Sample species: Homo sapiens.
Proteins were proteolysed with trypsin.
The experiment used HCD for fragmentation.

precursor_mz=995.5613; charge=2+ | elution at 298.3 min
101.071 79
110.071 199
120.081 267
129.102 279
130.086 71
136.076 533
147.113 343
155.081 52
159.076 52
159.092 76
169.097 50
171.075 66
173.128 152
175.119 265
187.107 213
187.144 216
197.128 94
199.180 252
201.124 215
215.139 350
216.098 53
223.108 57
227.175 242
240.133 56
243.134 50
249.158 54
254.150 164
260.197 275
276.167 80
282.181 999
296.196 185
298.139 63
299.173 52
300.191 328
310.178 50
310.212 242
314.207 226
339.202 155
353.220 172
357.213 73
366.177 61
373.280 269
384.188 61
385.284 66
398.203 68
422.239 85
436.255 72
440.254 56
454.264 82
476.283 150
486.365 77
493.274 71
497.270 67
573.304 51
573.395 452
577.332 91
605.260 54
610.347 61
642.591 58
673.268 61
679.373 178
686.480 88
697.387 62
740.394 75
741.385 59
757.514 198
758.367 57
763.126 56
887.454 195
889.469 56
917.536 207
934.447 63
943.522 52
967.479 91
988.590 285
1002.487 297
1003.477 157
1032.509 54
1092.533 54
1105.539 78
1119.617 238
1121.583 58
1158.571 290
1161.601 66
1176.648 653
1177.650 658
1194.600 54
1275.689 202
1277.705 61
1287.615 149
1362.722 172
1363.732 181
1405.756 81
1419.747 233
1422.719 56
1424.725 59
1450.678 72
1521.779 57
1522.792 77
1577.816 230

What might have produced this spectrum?
VSIIGTGSVGMAC[Carbamidomethyl]AISILLK (confidence 0.99)

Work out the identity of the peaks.
129.10 (y1-H2O), 130.09 (y1-NH3), 147.11 (y1), 169.10 (b2-H2O), 187.11 (b2), 216.10 (internal GTG), 260.20 (y2), 282.18 (b3-H2O), 296.20 (internal SII-H2O), 300.19 (b3), 314.21 (internal SII), 373.28 (y3), 486.37 (y4), 573.40 (y5), 610.35 (b7-H2O), 686.48 (y6), 697.39 (b8-H2O), 757.51 (y7), 917.54 (y8), 988.59 (y9), 1119.62 (y10), 1176.65 (y11), 1177.65 (y11 M+1), 1362.72 (y13), 1363.73 (y13 M+1), 1419.75 (y14), 1577.82 (y16)